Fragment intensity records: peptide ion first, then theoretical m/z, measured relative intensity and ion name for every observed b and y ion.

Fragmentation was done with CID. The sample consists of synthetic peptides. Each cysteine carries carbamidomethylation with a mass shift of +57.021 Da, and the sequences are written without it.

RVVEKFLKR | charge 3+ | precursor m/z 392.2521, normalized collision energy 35
-----
(175.119, 33) <y1>
(208.653, 2) <y3++>
(256.177, 5) <b2>
(282.187, 100) <y4++>
(303.214, 35) <y2>
(306.695, 2) <b5++>
(346.234, 79) <y5++>
(355.245, 29) <b3>
(380.229, 39) <b6++>
(416.298, 78) <y3>
(436.771, 9) <b7++>
(460.290, 3) <y7++>
(484.288, 99) <b4>
(500.819, 42) <b8++>
(509.824, 5) <y8++>
(563.366, 84) <y4>
(612.383, 54) <b5>
(691.461, 4) <y5>
(759.451, 2) <b6>
(872.535, 5) <b7>
-----

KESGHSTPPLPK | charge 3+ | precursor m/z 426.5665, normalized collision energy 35
-----
(147.113, 5) <y1>
(227.655, 3) <y4++>
(244.166, 31) <y2>
(258.145, 1) <b2>
(270.132, 43) <b5++>
(276.181, 38) <y5++>
(313.648, 19) <b6++>
(326.705, 4) <y6++>
(345.177, 1) <b3>
(364.172, 31) <b7++>
(370.221, 4) <y7++>
(402.198, 4) <b4>
(412.698, 11) <b8++>
(438.751, 5) <y8++>
(454.302, 10) <y4>
(461.225, 8) <b9++>
(467.261, 2) <y9++>
(510.777, 22) <y10++>
(517.767, 32) <b10++>
(539.257, 23) <b5>
(551.355, 100) <y5>
(566.293, 52) <b11++>
(575.299, 43) <y11++>
(626.289, 2) <b6>
(652.403, 18) <y6>
(727.337, 8) <b7>
(739.435, 23) <y7>
(1034.526, 2) <b10>
-----

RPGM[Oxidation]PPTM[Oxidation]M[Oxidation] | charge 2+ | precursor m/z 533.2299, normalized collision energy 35
-----
(166.053, 7) <y1>
(254.161, 18) <b2>
(311.183, 2) <b3>
(313.089, 10) <y2>
(450.707, 16) <b8++>
(458.218, 100) <b4>
(511.189, 5) <y4>
(555.271, 3) <b5>
(608.242, 91) <y5>
(753.371, 12) <b7>
(755.277, 2) <y6>
(812.299, 10) <y7>
(900.407, 24) <b8>
-----

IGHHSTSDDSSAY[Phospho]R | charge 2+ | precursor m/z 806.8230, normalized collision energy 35
-----
(308.172, 26) <b3>
(418.149, 3) <y2>
(445.231, 27) <b4>
(489.186, 4) <y3>
(532.263, 18) <b5>
(576.218, 2) <y4>
(598.252, 1) <b12++>
(633.310, 18) <b6>
(653.241, 43) <y11++>
(663.250, 95) <y5>
(720.342, 12) <b7>
(721.770, 100) <y12++>
(750.281, 27) <y13++>
(778.277, 76) <y6>
(835.369, 33) <b8>
(893.304, 28) <y7>
(950.396, 52) <b9>
(980.336, 40) <y8>
(1037.428, 12) <b10>
(1081.383, 29) <y9>
(1124.460, 3) <b11>
(1168.415, 84) <y10>
(1195.497, 2) <b12>
(1305.474, 55) <y11>
-----

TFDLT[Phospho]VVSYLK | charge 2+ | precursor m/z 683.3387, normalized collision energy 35
-----
(249.123, 17) <b2>
(260.197, 11) <y2>
(354.718, 5) <y6++>
(364.150, 30) <b3>
(423.260, 18) <y3>
(445.225, 2) <y7++>
(477.234, 13) <b4>
(501.767, 8) <y8++>
(510.292, 97) <y4>
(559.281, 13) <y9++>
(609.361, 100) <y5>
(632.815, 16) <y10++>
(658.248, 28) <b5>
(708.429, 20) <y6>
(757.317, 6) <b6>
(856.385, 11) <b7>
(889.443, 30) <y7>
(943.417, 2) <b8>
(1002.527, 16) <y8>
(1106.481, 2) <b9>
(1117.554, 59) <y9>
(1219.565, 6) <b10>
-----

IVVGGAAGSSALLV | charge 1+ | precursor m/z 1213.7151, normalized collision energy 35
-----
(497.308, 1) <b6>
(568.345, 4) <b7>
(625.367, 2) <b8>
(646.377, 1) <y7>
(712.399, 3) <b9>
(717.414, 3) <y8>
(799.431, 2) <b10>
(870.468, 18) <b11>
(902.494, 6) <y11>
(983.552, 60) <b12>
(1001.563, 6) <y12>
(1096.636, 100) <b13>
-----

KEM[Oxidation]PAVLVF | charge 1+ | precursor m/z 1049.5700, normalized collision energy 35
-----
(405.180, 3) <b3>
(573.270, 4) <b5>
(645.397, 15) <y6>
(672.339, 28) <b6>
(785.423, 37) <b7>
(792.432, 5) <y7>
(884.491, 100) <b8>
(921.475, 2) <y8>
-----

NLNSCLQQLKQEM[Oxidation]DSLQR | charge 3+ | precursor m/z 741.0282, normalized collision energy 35
-----
(228.134, 4) <b2>
(342.177, 1) <b3>
(429.209, 1) <b4>
(503.294, 3) <y4>
(575.780, 10) <y9++>
(618.321, 2) <y5>
(632.322, 4) <y10++>
(696.351, 6) <y11++>
(702.324, 1) <b6>
(728.864, 3) <b12++>
(760.380, 5) <y12++>
(765.356, 3) <y6>
(802.382, 1) <b13++>
(816.922, 6) <y13++>
(859.895, 1) <b14++>
(894.399, 2) <y7>
(896.938, 10) <y14++>
(940.454, 34) <y15++>
(997.475, 100) <y16++>
(1022.457, 2) <y8>
(1023.983, 2) <b17++>
(1071.525, 2) <b9>
-----

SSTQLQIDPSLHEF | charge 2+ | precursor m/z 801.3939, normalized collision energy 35
-----
(404.178, 2) <b4>
(432.188, 7) <y3>
(517.262, 13) <b5>
(545.272, 2) <y4>
(599.809, 2) <y10++>
(632.304, 5) <y5>
(645.320, 14) <b6>
(654.333, 8) <b12++>
(663.838, 7) <y11++>
(714.362, 11) <y12++>
(718.854, 16) <b13++>
(729.357, 100) <y6>
(757.878, 6) <y13++>
(758.404, 33) <b7>
(844.384, 72) <y7>
(873.431, 37) <b8>
(957.468, 40) <y8>
(970.484, 2) <b9>
(1057.516, 2) <b10>
(1085.526, 35) <y9>
(1170.600, 5) <b11>
(1198.610, 17) <y10>
(1307.659, 1) <b12>
(1326.669, 23) <y11>
-----